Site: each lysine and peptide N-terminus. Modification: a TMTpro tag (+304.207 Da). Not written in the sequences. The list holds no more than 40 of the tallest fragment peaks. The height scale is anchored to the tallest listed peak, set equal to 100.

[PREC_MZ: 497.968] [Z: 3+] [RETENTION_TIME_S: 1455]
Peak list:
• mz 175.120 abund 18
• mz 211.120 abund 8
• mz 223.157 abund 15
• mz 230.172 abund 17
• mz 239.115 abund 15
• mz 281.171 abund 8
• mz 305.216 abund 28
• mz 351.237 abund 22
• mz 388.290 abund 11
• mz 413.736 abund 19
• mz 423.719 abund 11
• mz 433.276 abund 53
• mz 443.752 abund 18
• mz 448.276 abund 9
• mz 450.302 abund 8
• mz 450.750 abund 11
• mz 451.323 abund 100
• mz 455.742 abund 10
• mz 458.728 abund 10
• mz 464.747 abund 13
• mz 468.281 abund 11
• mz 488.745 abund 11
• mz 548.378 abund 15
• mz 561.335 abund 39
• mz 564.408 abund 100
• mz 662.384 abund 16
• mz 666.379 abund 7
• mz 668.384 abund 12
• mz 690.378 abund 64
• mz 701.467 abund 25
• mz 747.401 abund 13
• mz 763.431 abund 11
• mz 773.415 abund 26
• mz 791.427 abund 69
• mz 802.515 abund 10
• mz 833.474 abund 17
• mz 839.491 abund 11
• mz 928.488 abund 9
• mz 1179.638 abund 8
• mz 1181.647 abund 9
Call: QQETHLK, very strong
Monoisotopic mass: 1490.8702 Da
Explained intensity: 70%
Backbone bonds with an ion: 6 of 6
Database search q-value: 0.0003
Protein: Alpha-taxilin (Txlna, Q6PAM1)
Organism: Mus musculus
Interpreted peaks: 211.120: int. TH-CO; 239.115: int. TH; 305.216: cleaved tag; 351.237: y(3)++; 433.276: b(1); 451.323: y(1); 455.742: b(5)-H2O++; 464.747: b(5)++; 561.335: b(2); 564.408: y(2); 662.384: a(3); 690.378: b(3); 701.467: y(3); 763.431: a(4); 773.415: b(4)-H2O; 791.427: b(4); 802.515: y(4); 928.488: b(5)

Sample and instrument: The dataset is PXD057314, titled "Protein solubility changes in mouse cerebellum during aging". Sample source (organism): Mus musculus. The sample: run type: fraction series; material: cerebellum; fraction: 64. Enzymatic digestion was performed using trypsin. The instrument was Orbitrap Exploris 480, and the fragmentation method was HCD.